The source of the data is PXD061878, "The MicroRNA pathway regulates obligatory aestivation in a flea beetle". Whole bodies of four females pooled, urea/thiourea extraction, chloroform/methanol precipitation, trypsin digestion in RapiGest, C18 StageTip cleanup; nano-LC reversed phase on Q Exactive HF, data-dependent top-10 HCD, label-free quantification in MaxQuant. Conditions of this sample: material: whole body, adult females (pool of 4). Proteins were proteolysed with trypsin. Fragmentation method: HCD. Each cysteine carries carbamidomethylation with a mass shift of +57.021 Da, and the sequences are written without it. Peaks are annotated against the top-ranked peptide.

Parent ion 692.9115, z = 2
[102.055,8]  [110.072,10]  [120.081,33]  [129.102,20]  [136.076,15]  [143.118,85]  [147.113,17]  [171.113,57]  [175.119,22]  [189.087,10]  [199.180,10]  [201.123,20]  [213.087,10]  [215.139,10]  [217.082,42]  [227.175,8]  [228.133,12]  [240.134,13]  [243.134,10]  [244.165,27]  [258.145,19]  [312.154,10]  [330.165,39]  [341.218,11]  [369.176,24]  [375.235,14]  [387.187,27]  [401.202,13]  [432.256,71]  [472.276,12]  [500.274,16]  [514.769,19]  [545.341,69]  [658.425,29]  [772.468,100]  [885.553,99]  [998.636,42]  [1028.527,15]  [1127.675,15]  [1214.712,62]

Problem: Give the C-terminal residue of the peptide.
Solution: The residue is arginine (R).

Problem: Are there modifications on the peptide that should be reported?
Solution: Nope.

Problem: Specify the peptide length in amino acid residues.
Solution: Peptide length = 13 residues.

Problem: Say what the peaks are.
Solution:
- y1, 175.119
- y3, 375.235
- y4, 432.256
- y5, 545.341
- y6, 658.425
- y7, 772.468
- y8, 885.553
- y9, 998.636
- y10, 1127.675
- y11, 1214.712
- b2, 171.113
- b3, 258.145
- b4, 387.187
- b5, 500.274
- b3-18, 240.134
- b4-18, 369.176
- a2, 143.118
- a5, 472.276
- internal SE-28, 189.087
- internal LL-28, 199.180
- internal SL, 201.123
- internal EL-28, 215.139
- internal SE, 217.082
- internal LL, 227.175
- internal LN, 228.133
- internal EL, 243.134
- internal SEL-18, 312.154
- internal SEL, 330.165
- internal LLN, 341.218
- Imm-E, 102.055

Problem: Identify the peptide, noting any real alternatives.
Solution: AVSELLNILGSLR
Estimated confidence: firm, 99%